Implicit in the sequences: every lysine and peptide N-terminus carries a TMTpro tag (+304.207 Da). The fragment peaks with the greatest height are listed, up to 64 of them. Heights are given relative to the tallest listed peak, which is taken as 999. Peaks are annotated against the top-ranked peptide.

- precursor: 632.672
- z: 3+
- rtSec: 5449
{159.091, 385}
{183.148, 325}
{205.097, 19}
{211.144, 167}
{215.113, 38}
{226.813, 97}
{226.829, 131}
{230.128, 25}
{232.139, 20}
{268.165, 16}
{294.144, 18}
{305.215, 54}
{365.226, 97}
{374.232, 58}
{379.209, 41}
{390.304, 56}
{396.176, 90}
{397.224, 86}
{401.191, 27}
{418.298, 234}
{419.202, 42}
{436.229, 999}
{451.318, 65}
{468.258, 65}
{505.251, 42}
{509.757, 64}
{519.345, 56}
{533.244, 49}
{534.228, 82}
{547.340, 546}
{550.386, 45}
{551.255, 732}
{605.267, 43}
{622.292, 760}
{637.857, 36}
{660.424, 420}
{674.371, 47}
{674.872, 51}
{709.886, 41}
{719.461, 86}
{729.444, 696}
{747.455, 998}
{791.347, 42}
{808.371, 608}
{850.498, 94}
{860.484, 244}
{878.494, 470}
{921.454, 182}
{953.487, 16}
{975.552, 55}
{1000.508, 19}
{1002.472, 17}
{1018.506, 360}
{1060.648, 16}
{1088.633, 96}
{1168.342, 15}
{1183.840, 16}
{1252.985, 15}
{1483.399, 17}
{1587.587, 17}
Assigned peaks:
m/z 232.139: y2
m/z 379.209: y3
m/z 436.229: y4
m/z 551.255: y5
m/z 622.292: y6
m/z 808.371: y7
m/z 921.454: y8
m/z 1018.506: y9
m/z 509.757: y9++
m/z 418.298: b1
m/z 547.340: b2
m/z 660.424: b3
m/z 747.455: b4
m/z 878.494: b5
m/z 975.552: b6
m/z 1088.633: b7
m/z 215.113: y2-NH3
m/z 419.202: y4-NH3
m/z 534.228: y5-NH3
m/z 605.267: y6-NH3
m/z 791.347: y7-NH3
m/z 396.176: y7-NH3++
m/z 729.444: b4-H2O
m/z 860.484: b5-H2O
m/z 390.304: a1
m/z 519.345: a2
m/z 719.461: a4
m/z 850.498: a5
m/z 183.148: internal PL-CO
m/z 205.097: internal GF
m/z 211.144: internal PL
m/z 397.224: internal PLW
m/z 468.258: internal PLWA
m/z 159.091: immonium W
m/z 305.215: whole tag
Leading candidate: LELSMPLWAN(deam)GFGR
Confidence: near certain
Mods: deamidation on N10
Elemental formula: C81[13C]7H135N19[15N]2O23S
Calculated mass: 1894.9936 Da
Cleavages seen: 12 of 13
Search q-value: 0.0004
From protein: Putative outer membrane protein (Bd3059, Q6MIT9)
Location: 170-183
Taxon: Bdellovibrio bacteriovorus
Neutral mass: 1894.994 Da
Residues whose order the peaks leave open: G13-R14

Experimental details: Protease used: trypsin. Instrument = Orbitrap Fusion Lumos.